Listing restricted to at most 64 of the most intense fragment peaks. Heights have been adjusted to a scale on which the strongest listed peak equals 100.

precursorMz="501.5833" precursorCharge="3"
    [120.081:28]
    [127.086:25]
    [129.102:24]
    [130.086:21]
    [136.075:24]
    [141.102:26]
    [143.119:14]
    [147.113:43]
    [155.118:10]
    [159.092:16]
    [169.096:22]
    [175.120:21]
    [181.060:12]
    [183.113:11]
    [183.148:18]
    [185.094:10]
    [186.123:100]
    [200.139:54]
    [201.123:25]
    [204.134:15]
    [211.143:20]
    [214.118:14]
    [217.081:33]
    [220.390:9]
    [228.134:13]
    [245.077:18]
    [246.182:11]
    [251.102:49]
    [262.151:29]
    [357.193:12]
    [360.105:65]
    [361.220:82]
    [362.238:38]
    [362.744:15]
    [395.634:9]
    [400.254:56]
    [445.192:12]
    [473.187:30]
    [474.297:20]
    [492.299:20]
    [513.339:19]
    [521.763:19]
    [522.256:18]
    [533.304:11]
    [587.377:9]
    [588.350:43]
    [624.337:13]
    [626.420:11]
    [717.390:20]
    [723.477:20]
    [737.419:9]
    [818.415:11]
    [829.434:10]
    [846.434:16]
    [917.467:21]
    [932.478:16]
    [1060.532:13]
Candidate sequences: {"DEDIIAEENIVSR": "99%"}
PTMs: none
Explained intensity: 30%
Backbone bonds with an ion: 11 of 12
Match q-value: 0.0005
Species: Homo sapiens
Neutral mass: 1501.728 Da
Explained peaks: {"175.120": "y1", "262.151": "y2", "361.220": "y3", "474.297": "y4", "588.350": "y5", "717.390": "y6", "846.434": "y7", "917.467": "y8", "245.077": "b2", "360.105": "b3", "473.187": "b4", "217.081": "a2", "445.192": "a4"}

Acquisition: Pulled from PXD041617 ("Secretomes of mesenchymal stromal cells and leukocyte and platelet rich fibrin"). The sample was prepared from Homo sapiens. Experimental condition: material: L-PRF conditioned medium; extract: conditioned medium, 3 kDa ultrafiltration. Protease used: trypsin. Instrument: LTQ Orbitrap Elite (fragmentation by HCD).